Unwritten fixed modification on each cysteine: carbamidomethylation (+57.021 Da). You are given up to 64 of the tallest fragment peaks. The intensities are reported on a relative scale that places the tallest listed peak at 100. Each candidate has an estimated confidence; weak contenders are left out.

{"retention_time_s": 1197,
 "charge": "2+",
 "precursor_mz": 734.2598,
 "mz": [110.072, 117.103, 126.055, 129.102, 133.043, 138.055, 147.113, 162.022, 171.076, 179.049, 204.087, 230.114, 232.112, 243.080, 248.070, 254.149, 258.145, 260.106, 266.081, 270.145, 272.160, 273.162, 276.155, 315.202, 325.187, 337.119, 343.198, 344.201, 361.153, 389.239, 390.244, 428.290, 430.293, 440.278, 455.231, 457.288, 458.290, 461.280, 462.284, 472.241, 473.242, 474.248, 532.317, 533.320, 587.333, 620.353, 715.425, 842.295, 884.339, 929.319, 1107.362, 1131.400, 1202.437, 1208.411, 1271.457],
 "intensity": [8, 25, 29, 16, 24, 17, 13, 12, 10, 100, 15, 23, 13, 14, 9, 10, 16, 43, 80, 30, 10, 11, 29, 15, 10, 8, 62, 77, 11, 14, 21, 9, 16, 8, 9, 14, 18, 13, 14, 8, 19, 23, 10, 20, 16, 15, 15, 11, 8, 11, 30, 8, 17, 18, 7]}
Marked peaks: 179.049 is y1, 266.081 is y2, 337.119 is y3, 1107.362 is y9, 1208.411 is y10, 260.106 is b2, 361.153 is b3, 884.339 is b7, 1131.400 is b9, 1202.437 is b10, 248.070 is y2-18, 1271.457 is b11-18, 232.112 is a2, 110.072 is imm(H), 133.043 is imm(C(cam))
Potential peptides:
  VCTPCHESCASC (prob. 99%)
PTMs: only the fixed ones | Formula: C54H86N18O22S4 | Calculated monoisotopic mass: 1466.5047 Da | Precursor error: +0.2 ppm | Precursor neutral mass: 1466.505 Da | Cleavage: one end was not made by the enzyme | Order not fixed by the main ion series: V1-C2, P4-E7, S8-C9

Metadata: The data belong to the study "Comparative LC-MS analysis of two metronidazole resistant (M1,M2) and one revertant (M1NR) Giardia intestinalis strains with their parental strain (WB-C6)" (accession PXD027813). The biological material was derived from Giardia lamblia ATCC 50803. Enzymatic digestion was performed using trypsin. Data were collected with HCD fragmentation on Q Exactive Plus.